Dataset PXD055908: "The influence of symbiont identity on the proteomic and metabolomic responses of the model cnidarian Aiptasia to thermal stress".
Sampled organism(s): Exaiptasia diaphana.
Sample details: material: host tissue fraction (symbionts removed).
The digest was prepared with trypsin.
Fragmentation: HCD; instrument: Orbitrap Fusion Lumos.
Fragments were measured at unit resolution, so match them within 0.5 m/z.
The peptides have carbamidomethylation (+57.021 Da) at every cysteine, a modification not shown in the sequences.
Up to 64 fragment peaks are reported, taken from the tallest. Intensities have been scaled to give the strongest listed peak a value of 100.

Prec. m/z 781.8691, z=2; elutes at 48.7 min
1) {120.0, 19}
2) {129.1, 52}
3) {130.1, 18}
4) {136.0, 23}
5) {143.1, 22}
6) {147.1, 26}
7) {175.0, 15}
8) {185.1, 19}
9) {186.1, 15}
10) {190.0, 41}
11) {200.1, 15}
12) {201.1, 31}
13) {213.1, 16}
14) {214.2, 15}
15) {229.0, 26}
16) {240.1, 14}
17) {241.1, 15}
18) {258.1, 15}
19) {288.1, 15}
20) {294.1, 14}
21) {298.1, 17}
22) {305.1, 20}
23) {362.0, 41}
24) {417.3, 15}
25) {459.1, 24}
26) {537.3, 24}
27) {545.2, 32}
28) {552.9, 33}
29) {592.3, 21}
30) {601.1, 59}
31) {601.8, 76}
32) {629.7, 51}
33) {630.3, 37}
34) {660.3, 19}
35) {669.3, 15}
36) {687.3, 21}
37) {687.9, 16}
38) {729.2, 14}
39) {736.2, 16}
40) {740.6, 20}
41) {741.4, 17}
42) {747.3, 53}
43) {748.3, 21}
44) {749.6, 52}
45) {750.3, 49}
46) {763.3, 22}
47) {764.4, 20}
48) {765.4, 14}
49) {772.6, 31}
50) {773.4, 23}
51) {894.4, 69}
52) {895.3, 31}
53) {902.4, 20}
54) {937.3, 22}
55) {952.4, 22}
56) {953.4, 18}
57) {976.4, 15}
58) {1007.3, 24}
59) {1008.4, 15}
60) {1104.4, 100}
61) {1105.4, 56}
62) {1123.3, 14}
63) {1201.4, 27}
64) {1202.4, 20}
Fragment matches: y1 +K at 147.1; y3 +NR at 417.3; y4 +Q at 545.2; y5 +D at 660.3; y6 +S at 747.3; y7 +F at 894.4; y8 +L at 1007.3; y9 +P at 1104.4; y9²⁺ at 552.9; y10 +P at 1201.4; y10²⁺ at 601.8; y11²⁺ +G at 629.7; y12²⁺ +D at 687.3; b1 +[Acetyl]-M[Oxidation] at 190.0; b2 +D at 305.1; b3 +G at 362.0; b4 +P at 459.1; b6 +PL at 669.3; y1-H2O at 129.1; p-H2O²⁺ at 772.6; F immonium at 120.0; y6 isotope at 748.3; y7 isotope at 895.3; y8 isotope at 1008.4; y9 isotope at 1105.4; y10 isotope at 1202.4
Proposed peptides:
1. [Acetyl]-M[Oxidation]DGPPLFSDQNRK | firm, 99%
PTMs: acetylation on the N-terminus and oxidation on M1
Chemical formula: C66H103N19O23S
Theoretical neutral mass: 1561.7195 Da
Mass error: +2.7 ppm
Explained intensity: 53%
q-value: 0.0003
Protein match: FAD-binding PCMH-type domain-containing protein (A0A913X1S1)
Organism: Exaiptasia diaphana
Precursor neutral mass: 1561.724 Da